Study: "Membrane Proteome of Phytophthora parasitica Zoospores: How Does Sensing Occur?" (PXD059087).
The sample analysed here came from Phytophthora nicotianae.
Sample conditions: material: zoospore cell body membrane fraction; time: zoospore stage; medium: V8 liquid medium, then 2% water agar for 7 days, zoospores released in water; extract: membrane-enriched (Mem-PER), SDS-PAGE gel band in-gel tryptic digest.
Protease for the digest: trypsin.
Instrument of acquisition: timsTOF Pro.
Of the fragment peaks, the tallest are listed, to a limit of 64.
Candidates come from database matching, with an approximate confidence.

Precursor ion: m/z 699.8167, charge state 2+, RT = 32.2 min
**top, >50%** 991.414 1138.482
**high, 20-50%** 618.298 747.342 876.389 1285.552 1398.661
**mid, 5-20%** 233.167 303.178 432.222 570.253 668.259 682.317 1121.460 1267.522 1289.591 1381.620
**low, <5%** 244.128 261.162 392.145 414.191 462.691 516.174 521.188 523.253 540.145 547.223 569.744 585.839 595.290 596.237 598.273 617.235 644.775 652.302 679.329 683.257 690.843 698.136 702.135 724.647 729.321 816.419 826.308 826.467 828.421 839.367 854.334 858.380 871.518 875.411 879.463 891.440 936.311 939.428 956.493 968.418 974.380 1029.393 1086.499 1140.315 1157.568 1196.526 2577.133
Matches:
  IFFDEEWEQR (99%)
Modified residues: none
Molecular formula: C65H87N15O20
Calculated mass: 1397.6252 Da
Cleavages seen: 8 of 9
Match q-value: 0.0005
Stretches of unproven order: Q9-R10
Annotation: a2 233.17; b2 261.16; y2 303.18; int FDE 392.15; y3 432.22; int FDEE 521.19; b4 523.25; y8(2+) 569.74; y4 618.30; b5 652.30; y5 747.34; y6-18 858.38; y6 876.39; y7-17 974.38; y7 991.41; y8-17 1121.46; y8 1138.48; y9 1285.55